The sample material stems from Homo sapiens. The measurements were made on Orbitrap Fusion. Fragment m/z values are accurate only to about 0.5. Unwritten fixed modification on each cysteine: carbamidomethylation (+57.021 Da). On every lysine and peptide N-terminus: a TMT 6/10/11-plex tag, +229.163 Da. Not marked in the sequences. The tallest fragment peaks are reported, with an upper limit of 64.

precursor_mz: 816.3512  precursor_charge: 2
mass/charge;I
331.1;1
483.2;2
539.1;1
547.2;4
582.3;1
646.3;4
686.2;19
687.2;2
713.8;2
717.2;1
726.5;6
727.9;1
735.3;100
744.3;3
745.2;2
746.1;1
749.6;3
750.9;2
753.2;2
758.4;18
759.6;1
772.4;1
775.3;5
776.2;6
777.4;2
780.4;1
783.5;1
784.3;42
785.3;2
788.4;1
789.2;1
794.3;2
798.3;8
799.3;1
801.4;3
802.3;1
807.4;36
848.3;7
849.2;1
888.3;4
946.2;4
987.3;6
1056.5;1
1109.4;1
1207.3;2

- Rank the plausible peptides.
  TM[Oxidation]S[Phospho]VSDFNYSR [90%]; or T[Phospho]M[Oxidation]SVSDFNYSR [5%]

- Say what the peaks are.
    547.2 b3-H3PO4
  646.3 b4-H3PO4
  686.2 y5
  687.2 y5 13C
  726.5 b4-H2O
  744.3 b4
  784.3 y6-NH3
  785.3 y6-NH3 13C
  801.4 y6
  802.3 y6 13C
  807.4 precursor-H2O++
  848.3 b6-H3PO4
  849.2 b6-H3PO4 13C
  888.3 y7
  946.2 b6
  987.3 y8
  1056.5 y9-H3PO4
  1109.4 b8-H3PO4